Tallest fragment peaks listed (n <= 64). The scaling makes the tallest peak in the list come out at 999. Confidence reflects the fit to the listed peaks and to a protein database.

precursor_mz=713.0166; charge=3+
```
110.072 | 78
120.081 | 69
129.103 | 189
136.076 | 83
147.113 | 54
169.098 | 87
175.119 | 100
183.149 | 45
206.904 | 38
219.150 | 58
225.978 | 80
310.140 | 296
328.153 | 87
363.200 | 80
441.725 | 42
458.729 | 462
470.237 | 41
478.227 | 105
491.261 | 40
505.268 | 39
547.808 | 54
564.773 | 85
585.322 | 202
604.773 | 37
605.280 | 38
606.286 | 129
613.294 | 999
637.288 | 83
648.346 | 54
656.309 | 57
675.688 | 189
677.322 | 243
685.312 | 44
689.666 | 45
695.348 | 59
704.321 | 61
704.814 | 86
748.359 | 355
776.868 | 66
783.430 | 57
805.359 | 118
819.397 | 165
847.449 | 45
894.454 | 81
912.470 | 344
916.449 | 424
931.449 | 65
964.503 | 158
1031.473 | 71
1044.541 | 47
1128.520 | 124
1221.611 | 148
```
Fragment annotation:
y1 +R	175.12
y3 +TS	363.20
y4 +D	478.23
y5 +Q	606.29
y6 +A	677.32
y7 +A	748.36
y8 +A	819.40
y9 +P	916.45
y9^2	458.73
y10 +D	1031.47
y11 +P	1128.52
y11^2	564.77
y12^2 +P	613.29
y15^2 +PTE	776.87
b5	585.32
b7 +PT	783.43
b8 +E	912.47
b9^2 +P	505.27
b11 +PD	1221.61
b13^2 +PA	695.35
b8-H2O	894.45
internal PA	169.10
internal PPD	310.14
internal EPT	328.15
internal PTEPPD	637.29
Ranked matches:
  VKDLEPTEPPDPAAAQDTSR (0.99)
PTMs: none | Monoisotopic mass: 2136.0335 Da | Mass error: -2.6 ppm | Intensity explained: 72% | Bond coverage: 13 of 19 | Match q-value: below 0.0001 | Precursor neutral mass: 2136.028 Da

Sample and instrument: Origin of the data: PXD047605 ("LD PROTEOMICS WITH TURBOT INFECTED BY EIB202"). The sample was prepared from Scophthalmus maximus. Conditions of this sample: material: liver lipid droplets; time: 48 hours post-injection; treatment: PBS injection (control). The protease here was trypsin. Acquisition details: instrument Q Exactive HF, fragmentation HCD.